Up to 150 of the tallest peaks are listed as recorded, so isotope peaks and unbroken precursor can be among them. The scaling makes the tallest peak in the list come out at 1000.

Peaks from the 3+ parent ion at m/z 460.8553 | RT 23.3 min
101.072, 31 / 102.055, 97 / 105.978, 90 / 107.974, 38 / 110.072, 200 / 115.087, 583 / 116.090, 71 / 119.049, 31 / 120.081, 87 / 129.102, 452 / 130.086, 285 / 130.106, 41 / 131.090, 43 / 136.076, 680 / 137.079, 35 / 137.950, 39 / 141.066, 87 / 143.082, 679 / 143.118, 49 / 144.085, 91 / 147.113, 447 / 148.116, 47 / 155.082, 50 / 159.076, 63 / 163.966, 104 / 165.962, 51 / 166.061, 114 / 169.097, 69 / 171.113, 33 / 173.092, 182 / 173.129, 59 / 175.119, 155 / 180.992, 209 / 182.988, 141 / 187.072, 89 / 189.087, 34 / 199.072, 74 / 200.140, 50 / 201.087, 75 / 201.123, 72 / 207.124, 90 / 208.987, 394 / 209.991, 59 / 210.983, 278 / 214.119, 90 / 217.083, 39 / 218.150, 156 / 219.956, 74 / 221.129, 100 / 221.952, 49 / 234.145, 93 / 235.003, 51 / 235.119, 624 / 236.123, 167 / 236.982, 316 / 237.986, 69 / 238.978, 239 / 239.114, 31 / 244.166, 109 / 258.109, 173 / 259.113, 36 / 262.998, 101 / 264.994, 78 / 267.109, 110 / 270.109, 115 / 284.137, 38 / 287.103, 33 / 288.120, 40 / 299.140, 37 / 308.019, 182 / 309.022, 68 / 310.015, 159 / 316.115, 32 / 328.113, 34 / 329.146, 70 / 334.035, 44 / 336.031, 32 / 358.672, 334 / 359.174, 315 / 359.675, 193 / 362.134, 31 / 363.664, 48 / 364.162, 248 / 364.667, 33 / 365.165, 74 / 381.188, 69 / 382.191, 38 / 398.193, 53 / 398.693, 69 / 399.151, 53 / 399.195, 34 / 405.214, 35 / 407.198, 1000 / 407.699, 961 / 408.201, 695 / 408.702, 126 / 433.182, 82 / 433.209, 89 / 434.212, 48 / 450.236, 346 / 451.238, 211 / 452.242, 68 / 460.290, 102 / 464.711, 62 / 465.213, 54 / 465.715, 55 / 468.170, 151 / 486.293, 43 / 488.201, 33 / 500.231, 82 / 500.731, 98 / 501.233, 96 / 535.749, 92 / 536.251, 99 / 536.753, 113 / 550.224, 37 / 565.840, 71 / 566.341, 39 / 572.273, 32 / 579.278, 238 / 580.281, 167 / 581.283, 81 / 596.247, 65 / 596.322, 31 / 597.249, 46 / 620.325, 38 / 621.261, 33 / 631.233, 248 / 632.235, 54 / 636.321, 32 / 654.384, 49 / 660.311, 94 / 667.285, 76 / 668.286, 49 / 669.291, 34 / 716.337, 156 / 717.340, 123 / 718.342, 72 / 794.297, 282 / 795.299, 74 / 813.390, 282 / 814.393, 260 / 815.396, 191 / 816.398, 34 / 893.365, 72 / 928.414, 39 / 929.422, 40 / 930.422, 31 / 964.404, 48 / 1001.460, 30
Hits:
1) AEDTAVYYC(+119.00)AR (40%)
Annotation: y1 at 175.119, y3 at 468.170, y4 at 631.233, y5 at 794.297, y6 at 893.365, y7 at 964.404, b2 at 201.087, b3 at 316.115, b5 at 488.201, b4-H2O at 399.151, a2 at 173.092, a3 at 288.120, imm E at 102.055, imm Y at 136.076, imm Y iso1 at 137.079, y4 iso1 at 632.235, y5 iso1 at 795.299

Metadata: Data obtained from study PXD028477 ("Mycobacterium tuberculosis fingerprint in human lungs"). Organisms in this study: Homo sapiens and Mycobacterium tuberculosis H37Rv. EBC lyophilised; 35 µg protein in 5% SDS, TCEP/chloroacetamide, S-Trap trypsin digestion; nanoLC C18 50 cm, 60 min gradient, Q Exactive HF-X DDA top12 HCD; Mascot search against human and M. tuberculosis H37Rv. Protease for the digest: trypsin. Mass spectrometer used: Q Exactive HF-X.